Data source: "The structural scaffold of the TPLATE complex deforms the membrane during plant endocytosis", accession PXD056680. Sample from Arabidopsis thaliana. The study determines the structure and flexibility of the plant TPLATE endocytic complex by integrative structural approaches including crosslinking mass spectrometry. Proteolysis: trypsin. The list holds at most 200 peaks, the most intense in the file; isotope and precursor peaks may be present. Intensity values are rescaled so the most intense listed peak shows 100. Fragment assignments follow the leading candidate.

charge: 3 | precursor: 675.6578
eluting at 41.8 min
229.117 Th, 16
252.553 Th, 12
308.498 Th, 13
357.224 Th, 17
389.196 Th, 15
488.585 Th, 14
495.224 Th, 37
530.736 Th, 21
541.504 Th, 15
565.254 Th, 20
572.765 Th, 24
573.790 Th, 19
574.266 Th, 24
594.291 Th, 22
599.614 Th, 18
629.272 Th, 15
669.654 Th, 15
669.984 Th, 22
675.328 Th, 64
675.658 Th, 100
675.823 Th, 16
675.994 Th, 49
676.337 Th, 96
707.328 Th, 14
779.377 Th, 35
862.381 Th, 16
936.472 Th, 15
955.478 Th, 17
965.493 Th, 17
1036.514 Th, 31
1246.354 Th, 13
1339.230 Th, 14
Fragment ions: precursor^3 at 675.658, precursor^3 13C at 675.994, b9^2 at 495.224, y7 at 779.377, y10 at 1036.514, b11^2 at 574.266, y5 at 594.291, precursor-NH3^3 at 669.984, b10^2 at 530.736, b11-H2O^2 at 565.254, y11-H2O^2 at 573.790, y17^3 at 599.614, y9 at 965.493, b2 at 229.117, precursor-H2O^3 at 669.654, b14-H2O^2 at 707.328
Sequence: VESHAAEHQASVNAFSNAR
Chance of being right: 90%
Mods: none | Theoretical neutral mass: 2023.9460 Da | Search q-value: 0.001 | Protein match: (thale cress) hypothetical protein (AXX17_At5g56720, A0A178UDG0) | Residues: 215-233 | Cleavage: one end was not made by the enzyme | Order not fixed by the main ion series: V1-E2, S3-Q9, N13-A14, F15-R19